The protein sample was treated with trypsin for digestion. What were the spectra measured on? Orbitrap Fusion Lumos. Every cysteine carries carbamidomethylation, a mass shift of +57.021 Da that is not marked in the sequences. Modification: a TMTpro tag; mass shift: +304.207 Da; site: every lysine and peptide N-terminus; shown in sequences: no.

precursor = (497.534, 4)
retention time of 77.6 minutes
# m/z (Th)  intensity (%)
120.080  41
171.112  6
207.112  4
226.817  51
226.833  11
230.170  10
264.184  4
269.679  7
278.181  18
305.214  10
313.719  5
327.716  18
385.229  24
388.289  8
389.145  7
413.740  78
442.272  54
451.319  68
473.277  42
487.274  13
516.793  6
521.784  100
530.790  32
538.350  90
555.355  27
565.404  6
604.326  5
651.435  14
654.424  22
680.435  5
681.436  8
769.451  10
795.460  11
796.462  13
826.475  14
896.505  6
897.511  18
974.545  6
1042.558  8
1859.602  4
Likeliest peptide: HIVDGFSFELSK - 99%
Calculated monoisotopic mass: 1986.1072 Da
Share of listed intensity explained: 74%
Ion assignments: {"120.080": "imm. F", "269.679": "y2++", "278.181": "b2++", "305.214": "tag ion", "327.716": "b3++", "385.229": "b4++", "413.740": "b5++", "442.272": "b1", "451.319": "y1", "487.274": "b6++", "521.784": "b7-H2O++", "530.790": "b7++", "538.350": "y2", "555.355": "b2", "604.326": "b8++", "651.435": "y3", "654.424": "b3", "769.451": "b4", "826.475": "b5", "1042.558": "b7-H2O"}